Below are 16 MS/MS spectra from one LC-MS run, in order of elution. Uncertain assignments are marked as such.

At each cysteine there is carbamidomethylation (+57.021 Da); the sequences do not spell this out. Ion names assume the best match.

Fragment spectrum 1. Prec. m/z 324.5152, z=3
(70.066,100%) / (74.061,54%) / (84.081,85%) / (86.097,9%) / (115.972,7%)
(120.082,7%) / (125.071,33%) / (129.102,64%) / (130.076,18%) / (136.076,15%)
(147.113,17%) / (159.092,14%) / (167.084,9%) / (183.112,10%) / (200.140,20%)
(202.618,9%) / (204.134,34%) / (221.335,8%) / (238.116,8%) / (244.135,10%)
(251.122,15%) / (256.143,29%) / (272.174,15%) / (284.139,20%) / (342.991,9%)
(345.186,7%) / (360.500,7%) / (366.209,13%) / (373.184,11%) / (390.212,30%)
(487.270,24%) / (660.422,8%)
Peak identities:
mz,ion
147.113,y1
74.061,y1^2
204.134,y2
390.212,y3
487.270,y4
244.135,y4^2
200.140,b2
129.102,y1-H2O
373.184,y3-NH3
183.112,b2-NH3
366.209,b4-H2O
256.143,int(PW-CO)
284.139,int(PW)
70.066,imm(P)
84.081,imm(K-NH3)
159.092,imm(W)
Candidate peptides:
- KAPSTPWGK	99%

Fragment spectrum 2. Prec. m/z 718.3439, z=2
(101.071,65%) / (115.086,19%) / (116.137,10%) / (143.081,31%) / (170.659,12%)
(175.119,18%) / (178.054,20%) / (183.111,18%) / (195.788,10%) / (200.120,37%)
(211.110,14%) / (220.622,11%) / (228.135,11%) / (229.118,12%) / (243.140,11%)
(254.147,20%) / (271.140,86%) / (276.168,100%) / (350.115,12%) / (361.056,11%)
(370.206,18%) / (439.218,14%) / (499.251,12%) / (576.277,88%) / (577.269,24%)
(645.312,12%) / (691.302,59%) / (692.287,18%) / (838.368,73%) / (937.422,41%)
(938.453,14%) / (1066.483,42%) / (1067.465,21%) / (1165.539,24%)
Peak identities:
mz,ion
175.119,y1
276.168,y2
576.277,y5
691.302,y6
838.368,y7
937.422,y8
1066.483,y9
1165.539,y10
143.081,b2
271.140,b3
370.206,b4
499.251,b5
115.086,a2
211.110,int(VE-H2O)
228.135,int(QV)
229.118,int(VE)
101.071,imm(Q)
Candidate peptides:
- AAQVEVFN[+0.9840]GQDTR	99%

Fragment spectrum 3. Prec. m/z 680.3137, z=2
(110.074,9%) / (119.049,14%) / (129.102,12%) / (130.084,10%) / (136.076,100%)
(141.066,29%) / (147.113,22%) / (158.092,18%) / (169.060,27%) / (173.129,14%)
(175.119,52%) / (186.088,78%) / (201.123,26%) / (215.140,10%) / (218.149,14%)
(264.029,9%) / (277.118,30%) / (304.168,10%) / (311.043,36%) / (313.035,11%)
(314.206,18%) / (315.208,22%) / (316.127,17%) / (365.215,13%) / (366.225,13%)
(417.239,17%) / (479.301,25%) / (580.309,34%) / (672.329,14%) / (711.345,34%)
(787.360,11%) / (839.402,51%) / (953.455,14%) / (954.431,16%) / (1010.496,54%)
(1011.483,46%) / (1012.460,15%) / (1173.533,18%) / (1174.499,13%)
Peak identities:
mz,ion
175.119,y1
417.239,y3
580.309,y4
711.345,y5
839.402,y7
953.455,y8
1173.533,y10
186.088,b2
169.060,b2-NH3
158.092,a2
136.076,imm(Y)
Candidate peptides:
- ANYGNGAMYIER picked at isotope +1	99%

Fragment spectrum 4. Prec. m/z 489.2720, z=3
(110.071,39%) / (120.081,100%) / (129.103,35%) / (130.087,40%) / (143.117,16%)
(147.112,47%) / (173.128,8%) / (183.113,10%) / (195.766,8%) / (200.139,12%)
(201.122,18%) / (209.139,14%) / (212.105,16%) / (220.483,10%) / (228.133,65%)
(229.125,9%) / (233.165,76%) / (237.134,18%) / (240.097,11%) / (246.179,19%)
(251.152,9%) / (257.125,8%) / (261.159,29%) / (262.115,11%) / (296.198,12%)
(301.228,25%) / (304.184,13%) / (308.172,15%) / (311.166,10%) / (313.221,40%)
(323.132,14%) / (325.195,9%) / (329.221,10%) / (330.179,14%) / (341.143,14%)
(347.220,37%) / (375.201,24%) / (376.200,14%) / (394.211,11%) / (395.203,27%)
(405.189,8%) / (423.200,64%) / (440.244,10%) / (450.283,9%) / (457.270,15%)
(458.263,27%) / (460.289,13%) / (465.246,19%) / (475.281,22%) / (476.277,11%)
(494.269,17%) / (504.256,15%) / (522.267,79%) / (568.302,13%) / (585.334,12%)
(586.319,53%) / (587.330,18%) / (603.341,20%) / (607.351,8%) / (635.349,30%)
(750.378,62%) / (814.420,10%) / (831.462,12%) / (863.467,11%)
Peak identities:
mz,ion
147.112,y1
246.179,y2
475.281,y4
603.341,y5
831.462,y7
423.200,b4
212.105,b4^2
522.267,b5
635.349,b6
750.378,b7
863.467,b8
129.103,y1-H2O
130.087,y1-NH3
329.221,y3-H2O
457.270,y4-H2O
458.263,y4-NH3
585.334,y5-H2O
586.319,y5-NH3
814.420,y7-NH3
405.189,b4-H2O
504.256,b5-H2O
395.203,a4
494.269,a5
173.128,int(TV-CO)
183.113,int(TV-H2O)
201.122,int(TV)
209.139,int(HV-CO)
237.134,int(HV)
251.152,int(IH)
257.125,int(QQ)
308.172,int(GIH)
465.246,int(HVID)
110.071,imm(H)
Candidate peptides:
- N[+0.9840]GIHVIDLQQTVK	98%

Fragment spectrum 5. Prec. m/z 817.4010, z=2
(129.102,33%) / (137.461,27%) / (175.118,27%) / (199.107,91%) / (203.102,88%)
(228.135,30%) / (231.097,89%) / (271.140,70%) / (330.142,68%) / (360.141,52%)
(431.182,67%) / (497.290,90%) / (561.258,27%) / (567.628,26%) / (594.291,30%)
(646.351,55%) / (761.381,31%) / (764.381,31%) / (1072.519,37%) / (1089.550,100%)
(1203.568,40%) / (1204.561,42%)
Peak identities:
mz,ion
175.118,y1
646.351,y5
761.381,y6
1089.550,y9
231.097,b2
360.141,b3
431.182,b4
1072.519,y9-NH3
203.102,a2
228.135,int(IN)
Candidate peptides:
- TEEAINTIDEQLTR picked at isotope +1	75%
- TEEAIN[+0.9840]TIDEQLTR	10%
The 1 Da shift has two readings: isotope or deamidation.

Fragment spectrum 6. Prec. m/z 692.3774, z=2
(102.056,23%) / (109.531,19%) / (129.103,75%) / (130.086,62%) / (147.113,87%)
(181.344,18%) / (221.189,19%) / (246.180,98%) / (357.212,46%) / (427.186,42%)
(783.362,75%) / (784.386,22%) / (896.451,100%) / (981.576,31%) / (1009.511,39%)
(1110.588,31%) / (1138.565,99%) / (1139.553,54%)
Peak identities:
mz,ion
147.113,y1
246.180,y2
427.186,b3
783.362,b7
896.451,b8
1138.565,b10
129.103,y1-H2O
130.086,y1-NH3
357.212,y3-H2O
102.056,imm(E)
Candidate peptides:
- [+26.0157]-REDGEIGLLEVK	40%

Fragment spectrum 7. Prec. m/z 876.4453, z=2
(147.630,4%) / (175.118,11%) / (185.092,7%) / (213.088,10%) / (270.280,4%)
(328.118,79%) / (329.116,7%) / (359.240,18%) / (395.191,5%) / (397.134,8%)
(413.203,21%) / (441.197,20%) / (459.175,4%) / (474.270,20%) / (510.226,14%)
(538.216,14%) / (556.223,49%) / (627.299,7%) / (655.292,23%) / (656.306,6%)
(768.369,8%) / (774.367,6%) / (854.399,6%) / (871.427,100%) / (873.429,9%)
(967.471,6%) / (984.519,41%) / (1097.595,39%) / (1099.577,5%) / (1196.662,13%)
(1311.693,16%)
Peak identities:
mz,ion
175.118,y1
359.240,y3
474.270,y4
774.367,y7
871.427,y8
984.519,y9
1097.595,y10
1196.662,y11
1311.693,y12
213.088,b2
328.118,b3
441.197,b4
556.223,b5
655.292,b6
768.369,b7
854.399,y8-NH3
967.471,y9-NH3
538.216,b5-H2O
185.092,a2
413.203,a4
627.299,a6
459.175,int(DDID)
Candidate peptides:
- PDDIDVIIPANDDAIR	99%

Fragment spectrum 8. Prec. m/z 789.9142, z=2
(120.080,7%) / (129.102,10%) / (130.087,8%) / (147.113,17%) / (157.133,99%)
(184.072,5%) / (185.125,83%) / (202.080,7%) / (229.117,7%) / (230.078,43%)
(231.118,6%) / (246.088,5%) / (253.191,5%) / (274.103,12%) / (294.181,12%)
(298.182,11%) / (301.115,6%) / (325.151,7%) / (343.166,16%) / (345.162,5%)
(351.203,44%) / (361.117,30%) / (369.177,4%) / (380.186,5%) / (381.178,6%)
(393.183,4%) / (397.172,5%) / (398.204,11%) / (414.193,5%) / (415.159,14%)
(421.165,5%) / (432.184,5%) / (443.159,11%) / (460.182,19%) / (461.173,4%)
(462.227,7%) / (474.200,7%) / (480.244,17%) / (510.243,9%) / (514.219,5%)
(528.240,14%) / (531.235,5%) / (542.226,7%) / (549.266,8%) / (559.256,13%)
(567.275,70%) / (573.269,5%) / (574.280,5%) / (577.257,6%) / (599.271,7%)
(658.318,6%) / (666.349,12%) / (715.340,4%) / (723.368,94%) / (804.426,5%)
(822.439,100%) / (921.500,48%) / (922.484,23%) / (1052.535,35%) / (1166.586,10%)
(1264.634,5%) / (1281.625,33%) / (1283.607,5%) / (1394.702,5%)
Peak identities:
mz,ion
147.113,y1
294.181,y2
351.203,y3
480.244,y4
567.275,y5
666.349,y6
723.368,y7
822.439,y8
921.500,y9
1052.535,y10
1166.586,y11
1281.625,y12
1394.702,y13
185.125,b2
658.318,b6
129.102,y1-H2O
130.087,y1-NH3
462.227,y4-H2O
549.266,y5-H2O
804.426,y8-H2O
157.133,a2
202.080,int(N[+0.9840]N-CO)
229.117,int(LN[+0.9840])
230.078,int(N[+0.9840]N)
231.118,int(MV)
246.088,int(NM)
274.103,int(SEG)
361.117,int(N[+0.9840]NM)
460.182,int(N[+0.9840]NMV)
474.200,int(LN[+0.9840]NM)
120.080,imm(F)
Candidate peptides:
- ALLN[+0.9840]NMVVGVSEGFK	98%

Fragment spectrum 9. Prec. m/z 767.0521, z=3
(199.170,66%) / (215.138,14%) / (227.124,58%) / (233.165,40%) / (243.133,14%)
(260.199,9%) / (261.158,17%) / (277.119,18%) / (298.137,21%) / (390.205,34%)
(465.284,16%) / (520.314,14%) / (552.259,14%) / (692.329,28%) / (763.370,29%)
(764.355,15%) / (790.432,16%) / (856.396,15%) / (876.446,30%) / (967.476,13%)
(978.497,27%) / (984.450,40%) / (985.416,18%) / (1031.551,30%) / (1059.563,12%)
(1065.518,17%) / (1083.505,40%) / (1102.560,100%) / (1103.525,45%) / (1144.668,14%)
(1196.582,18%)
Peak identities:
mz,ion
692.329,y6
763.370,y7
876.446,y8
1102.560,y10
243.133,b2
856.396,b7
984.450,b8
1083.505,b9
1196.582,b10
1065.518,b9-H2O
215.138,a2
277.119,int(FE)
Candidate peptides:
- EIAEHFEQVIPEIATQSSNR picked at isotope +1	90%

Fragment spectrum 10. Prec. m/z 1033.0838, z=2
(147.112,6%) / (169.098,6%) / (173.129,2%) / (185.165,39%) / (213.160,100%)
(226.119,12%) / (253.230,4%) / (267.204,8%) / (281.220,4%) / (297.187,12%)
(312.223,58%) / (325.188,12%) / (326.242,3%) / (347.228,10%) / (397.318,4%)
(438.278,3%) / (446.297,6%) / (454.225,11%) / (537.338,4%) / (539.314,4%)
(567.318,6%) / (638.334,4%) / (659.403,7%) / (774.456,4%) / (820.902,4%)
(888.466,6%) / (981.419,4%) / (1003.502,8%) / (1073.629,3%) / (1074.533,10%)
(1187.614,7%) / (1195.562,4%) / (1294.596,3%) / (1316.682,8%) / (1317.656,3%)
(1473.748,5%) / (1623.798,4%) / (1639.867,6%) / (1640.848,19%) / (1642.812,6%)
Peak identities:
mz,ion
147.112,y1
347.228,y3
446.297,y4
659.403,y6
888.466,y8
1003.502,y9
1074.533,y10
1187.614,y11
1316.682,y12
1640.848,y16
213.160,b2
312.223,b3
1623.798,y16-NH3
185.165,a2
169.098,int(PA)
226.119,int(PAG)
325.188,int(PAGV)
326.242,int(IVL)
454.225,int(PAGVE)
Candidate peptides:
- VIVLPAGVELAN[+0.9840]NDNVVTVK	90%
- VIVLPAGVELANN[+0.9840]DNVVTVK	5%
The fragments leave the site open.

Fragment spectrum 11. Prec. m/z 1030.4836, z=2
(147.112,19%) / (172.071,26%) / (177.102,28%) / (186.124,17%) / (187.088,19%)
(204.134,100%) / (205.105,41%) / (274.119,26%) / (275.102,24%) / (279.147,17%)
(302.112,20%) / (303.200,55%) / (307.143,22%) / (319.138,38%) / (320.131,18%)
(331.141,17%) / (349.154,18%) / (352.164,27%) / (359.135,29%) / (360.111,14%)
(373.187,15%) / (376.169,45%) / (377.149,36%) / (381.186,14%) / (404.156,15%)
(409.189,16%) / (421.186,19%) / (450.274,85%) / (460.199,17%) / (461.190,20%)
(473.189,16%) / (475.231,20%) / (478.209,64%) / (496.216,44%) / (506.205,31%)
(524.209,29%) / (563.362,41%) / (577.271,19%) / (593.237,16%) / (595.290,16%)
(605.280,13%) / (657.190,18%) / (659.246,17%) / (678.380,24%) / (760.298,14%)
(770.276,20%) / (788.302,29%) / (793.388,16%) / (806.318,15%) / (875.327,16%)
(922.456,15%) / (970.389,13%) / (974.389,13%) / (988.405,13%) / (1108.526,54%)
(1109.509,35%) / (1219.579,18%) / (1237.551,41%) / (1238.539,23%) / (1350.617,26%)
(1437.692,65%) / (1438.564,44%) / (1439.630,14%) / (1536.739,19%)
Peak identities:
mz,ion
147.112,y1
204.134,y2
303.200,y3
450.274,y4
563.362,y5
678.380,y6
922.456,y8
1108.526,y10
1237.551,y11
1350.617,y12
1437.692,y13
1536.739,y14
377.149,b4
524.209,b5
186.124,y2-H2O
302.112,b3-H2O
359.135,b4-H2O
506.205,b5-H2O
605.280,b6-H2O
496.216,a5
352.164,int(FGF)
409.189,int(GFGF)
473.189,int(EDDL)
Candidate peptides:
- N[+0.9840]GFGFVSLEGEEDDLFVGK	55%
- NGFGFVSLEGEEDDLFVGK picked at isotope +1	35%
The 1 Da shift has two readings: isotope or deamidation.

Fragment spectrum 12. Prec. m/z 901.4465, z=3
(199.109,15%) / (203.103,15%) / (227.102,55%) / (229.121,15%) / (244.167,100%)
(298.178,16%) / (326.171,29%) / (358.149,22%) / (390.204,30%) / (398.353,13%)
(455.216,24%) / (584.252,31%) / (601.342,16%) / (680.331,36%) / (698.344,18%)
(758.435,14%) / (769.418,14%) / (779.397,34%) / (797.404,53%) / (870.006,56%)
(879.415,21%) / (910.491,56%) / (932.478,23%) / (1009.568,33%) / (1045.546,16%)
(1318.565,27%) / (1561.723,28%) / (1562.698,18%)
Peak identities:
mz,ion
244.167,y2
879.415,y7
1561.723,y13
698.344,b7
797.404,b8
910.491,b9
1009.568,b10
680.331,b7-H2O
779.397,b8-H2O
390.204,b8-H2O^2
769.418,a8
199.109,int(PE-CO)
227.102,int(PE)
326.171,int(PEV)
584.252,int(PEVEE)
Candidate peptides:
- VHTSTATVLVMPEVEEVEYDIDPK picked at isotope +1	90%

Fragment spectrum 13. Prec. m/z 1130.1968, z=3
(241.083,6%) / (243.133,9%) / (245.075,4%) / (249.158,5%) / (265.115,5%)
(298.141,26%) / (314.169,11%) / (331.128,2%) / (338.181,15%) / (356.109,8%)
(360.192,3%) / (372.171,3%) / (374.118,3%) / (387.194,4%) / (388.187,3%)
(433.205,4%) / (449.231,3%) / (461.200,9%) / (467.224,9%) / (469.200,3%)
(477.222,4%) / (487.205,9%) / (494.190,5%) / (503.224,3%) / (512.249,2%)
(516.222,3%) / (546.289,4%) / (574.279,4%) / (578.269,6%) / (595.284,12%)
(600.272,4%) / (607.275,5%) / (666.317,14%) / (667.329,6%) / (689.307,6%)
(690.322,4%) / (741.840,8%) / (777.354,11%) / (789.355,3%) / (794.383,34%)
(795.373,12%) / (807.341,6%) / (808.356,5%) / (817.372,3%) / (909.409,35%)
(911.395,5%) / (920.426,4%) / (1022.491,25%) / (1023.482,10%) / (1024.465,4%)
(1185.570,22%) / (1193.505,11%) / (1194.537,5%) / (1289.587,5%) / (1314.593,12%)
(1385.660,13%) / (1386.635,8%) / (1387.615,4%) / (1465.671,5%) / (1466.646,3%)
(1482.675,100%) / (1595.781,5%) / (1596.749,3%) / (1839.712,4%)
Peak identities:
mz,ion
338.181,y2
467.224,y3
595.284,y4
298.141,y4^2
666.317,y5
794.383,y6
909.409,y7
1022.491,y8
1185.570,y9
1314.593,y10
1385.660,y11
1482.675,y12
741.840,y12^2
1595.781,y13
314.169,b3
807.341,b7
920.426,b8
777.354,y6-NH3
1465.671,y12-NH3
789.355,b7-H2O
1289.587,b12-NH3
243.133,int(EI)
245.075,int(ED)
356.109,int(EED-H2O)
374.118,int(EED)
461.200,int(PAEY)
487.205,int(LEED)
494.190,int(YTND)
Candidate peptides:
- AEIYTNDLGTDILEEDIPAEYLDQAQEYR picked at isotope +1	99%

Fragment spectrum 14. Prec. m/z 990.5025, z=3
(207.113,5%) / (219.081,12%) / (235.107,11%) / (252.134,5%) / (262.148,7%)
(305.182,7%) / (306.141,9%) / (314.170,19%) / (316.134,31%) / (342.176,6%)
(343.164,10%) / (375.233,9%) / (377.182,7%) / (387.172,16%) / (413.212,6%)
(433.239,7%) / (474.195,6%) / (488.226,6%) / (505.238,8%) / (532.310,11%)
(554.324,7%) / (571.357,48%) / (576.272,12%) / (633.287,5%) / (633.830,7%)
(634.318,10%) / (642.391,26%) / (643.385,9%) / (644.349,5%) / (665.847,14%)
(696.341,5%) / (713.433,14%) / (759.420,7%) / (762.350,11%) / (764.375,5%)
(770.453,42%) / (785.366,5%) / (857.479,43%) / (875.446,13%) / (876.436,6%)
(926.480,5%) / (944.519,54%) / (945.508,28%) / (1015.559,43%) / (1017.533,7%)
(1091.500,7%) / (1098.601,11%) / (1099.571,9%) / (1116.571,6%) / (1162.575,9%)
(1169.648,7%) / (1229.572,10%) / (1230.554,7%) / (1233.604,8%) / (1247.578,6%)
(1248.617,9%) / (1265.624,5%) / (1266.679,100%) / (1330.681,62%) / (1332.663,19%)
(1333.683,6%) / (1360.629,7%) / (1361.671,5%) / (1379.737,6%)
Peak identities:
mz,ion
262.148,y2
375.233,y3
571.357,y5
642.391,y6
713.433,y7
770.453,y8
857.479,y9
944.519,y10
1015.559,y11
1162.575,y12
1233.604,y13
1330.681,y14
665.847,y14^2
235.107,b2
306.141,b3
377.182,b4
505.238,b5
576.272,b6
762.350,b7
875.446,b8
1091.500,b10
554.324,y5-NH3
1266.679,y14-CH4SO
1247.578,b12-H2O
1360.629,b13-H2O
207.113,a2
219.081,int(AM[+15.9949])
316.134,int(PAM[+15.9949])
342.176,int(AAAQ)
Candidate peptides:
- YAAAQAWLTDSSLFIPAM[+15.9949]ASSGAAPVLSR picked at isotope +1	99%

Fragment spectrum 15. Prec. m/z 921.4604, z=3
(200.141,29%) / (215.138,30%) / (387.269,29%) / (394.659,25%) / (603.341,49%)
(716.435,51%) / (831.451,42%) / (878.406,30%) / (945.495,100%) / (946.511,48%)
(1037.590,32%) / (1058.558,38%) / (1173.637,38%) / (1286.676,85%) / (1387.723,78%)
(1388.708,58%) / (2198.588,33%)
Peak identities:
mz,ion
387.269,y3
603.341,y5
716.435,y6
831.451,y7
945.495,y8
1286.676,y11
1387.723,y12
215.138,int(IT)
Candidate peptides:
- VLDM[+15.9949]QGGSEITNITNNLNDLSEVIR picked at isotope +1	85%

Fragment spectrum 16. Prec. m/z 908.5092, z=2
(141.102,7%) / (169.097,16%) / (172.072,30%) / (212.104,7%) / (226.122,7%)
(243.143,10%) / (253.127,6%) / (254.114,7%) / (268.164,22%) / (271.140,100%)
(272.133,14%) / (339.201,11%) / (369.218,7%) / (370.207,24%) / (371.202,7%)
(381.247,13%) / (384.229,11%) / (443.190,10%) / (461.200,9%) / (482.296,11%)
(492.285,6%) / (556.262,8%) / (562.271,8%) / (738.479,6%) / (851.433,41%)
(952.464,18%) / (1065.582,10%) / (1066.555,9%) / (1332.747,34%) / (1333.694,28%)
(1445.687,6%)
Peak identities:
mz,ion
492.285,y4
851.433,y7
952.464,y8
1065.582,y9
1332.747,y12
172.072,b2
271.140,b3
370.207,b4
253.127,b3-H2O
254.114,b3-NH3
243.143,a3
141.102,int(PA-CO)
169.097,int(PA)
268.164,int(PAV)
381.247,int(VLPA)
461.200,int(TPFD)
482.296,int(PAVIT)
Candidate peptides:
- NGVVLPAVITPFDTIMK picked at isotope +1	99%

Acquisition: Species sampled: Streptococcus pneumoniae TIGR4. Conditions of this sample: strain: TIGR4; material: purified 70S ribosome; extract: in-gel trypsin digest, three gel slices. The digestion used trypsin. The mass spectrometer was Q Exactive HF.